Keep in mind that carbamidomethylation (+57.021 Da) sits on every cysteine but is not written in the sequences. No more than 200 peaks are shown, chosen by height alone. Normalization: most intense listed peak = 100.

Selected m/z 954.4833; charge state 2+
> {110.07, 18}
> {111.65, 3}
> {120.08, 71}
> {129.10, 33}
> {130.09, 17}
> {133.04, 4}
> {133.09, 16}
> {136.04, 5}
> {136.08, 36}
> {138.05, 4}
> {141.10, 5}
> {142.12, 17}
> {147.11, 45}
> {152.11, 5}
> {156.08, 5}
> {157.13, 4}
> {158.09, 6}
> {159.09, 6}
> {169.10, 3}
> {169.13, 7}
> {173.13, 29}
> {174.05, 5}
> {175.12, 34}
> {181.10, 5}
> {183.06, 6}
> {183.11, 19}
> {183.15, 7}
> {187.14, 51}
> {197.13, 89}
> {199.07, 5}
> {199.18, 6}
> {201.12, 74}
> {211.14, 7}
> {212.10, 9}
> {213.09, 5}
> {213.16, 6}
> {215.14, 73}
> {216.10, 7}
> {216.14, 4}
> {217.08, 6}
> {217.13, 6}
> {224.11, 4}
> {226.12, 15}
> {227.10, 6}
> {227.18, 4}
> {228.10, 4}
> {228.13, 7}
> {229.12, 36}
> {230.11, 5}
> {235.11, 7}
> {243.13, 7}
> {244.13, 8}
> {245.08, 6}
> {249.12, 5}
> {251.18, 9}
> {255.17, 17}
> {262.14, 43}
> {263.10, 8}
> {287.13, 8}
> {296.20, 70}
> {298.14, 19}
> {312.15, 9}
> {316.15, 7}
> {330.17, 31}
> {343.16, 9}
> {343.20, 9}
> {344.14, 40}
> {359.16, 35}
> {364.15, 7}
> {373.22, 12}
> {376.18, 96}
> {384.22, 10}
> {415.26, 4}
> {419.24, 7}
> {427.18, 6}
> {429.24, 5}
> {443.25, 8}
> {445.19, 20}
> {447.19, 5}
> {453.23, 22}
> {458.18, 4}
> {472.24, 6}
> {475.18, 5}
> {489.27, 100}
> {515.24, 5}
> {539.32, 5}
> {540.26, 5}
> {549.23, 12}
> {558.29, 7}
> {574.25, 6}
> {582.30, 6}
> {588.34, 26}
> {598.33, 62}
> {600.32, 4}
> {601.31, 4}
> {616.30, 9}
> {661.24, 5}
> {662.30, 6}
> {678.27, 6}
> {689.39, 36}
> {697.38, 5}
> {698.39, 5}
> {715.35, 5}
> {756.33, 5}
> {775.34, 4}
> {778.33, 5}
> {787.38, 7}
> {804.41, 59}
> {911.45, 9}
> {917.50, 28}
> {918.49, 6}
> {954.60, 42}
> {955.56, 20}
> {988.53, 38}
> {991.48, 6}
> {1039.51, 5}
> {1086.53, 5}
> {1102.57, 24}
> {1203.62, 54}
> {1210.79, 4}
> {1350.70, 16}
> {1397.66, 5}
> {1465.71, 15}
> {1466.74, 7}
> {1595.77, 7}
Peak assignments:
- 147.11: y1
- 262.14: y2
- 376.18: y3
- 489.27: y4
- 588.34: y5
- 689.39: y6
- 804.41: y7
- 917.50: y8
- 988.53: y9
- 1102.57: y10
- 1203.62: y11
- 1350.70: y12
- 1465.71: y13
- 215.14: b2
- 443.25: b4
- 991.48: b9
- 129.10: y1-H2O
- 130.09: y1-NH3
- 244.13: y2-H2O
- 359.16: y3-NH3
- 472.24: y4-NH3
- 787.38: y7-NH3
- 197.13: b2-H2O
- 296.20: b3-H2O
- 540.26: b5-H2O
- 187.14: a2
- 415.26: a4
- 173.13: internal-TV-CO
- 183.11: internal-TV-H2O
- 199.07: internal-N[Deamidated]T-H2O
- 201.12: internal-TV
- 213.16: internal-VI
- 216.10: internal-TN
- 217.08: internal-N[Deamidated]T
- 228.13: internal-IN
- 229.12: internal-VE
- 235.11: internal-DF-CO
- 245.08: internal-ED
- 249.12: internal-FT
- 263.10: internal-DF
- 287.13: internal-TNA
- 298.14: internal-N[Deamidated]TV-H2O
- 312.15: internal-TVE-H2O
- 316.15: internal-N[Deamidated]TV
- 330.17: internal-TVE
- 343.16: internal-IND
- 344.14: internal-VED
- 364.15: internal-DFT
- 429.24: internal-IN[Deamidated]TV
- 445.19: internal-TVED
- 120.08: imm(F)
- 216.14: b2 M+1
Match: LTVEDFTNAIN[Deamidated]TVINDK, probability 0.99
Formula: C83H134N20O31
Backbone bonds with an ion: 14 of 16
Residues whose order the peaks leave open: L1-T2, V3-E4

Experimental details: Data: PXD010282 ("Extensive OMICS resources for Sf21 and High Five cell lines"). The study covers Spodoptera frugiperda and Trichoplusia ni. Sample conditions: strain: Sf21; material: cells; extract: tryptic peptides, high pH reversed-phase prefractionated; method: MaxQuant Andromeda peak list, HCD FTMS. Proteolysis was carried out with trypsin. Fragments with a clear isotope pattern were recalculated as singly charged ions.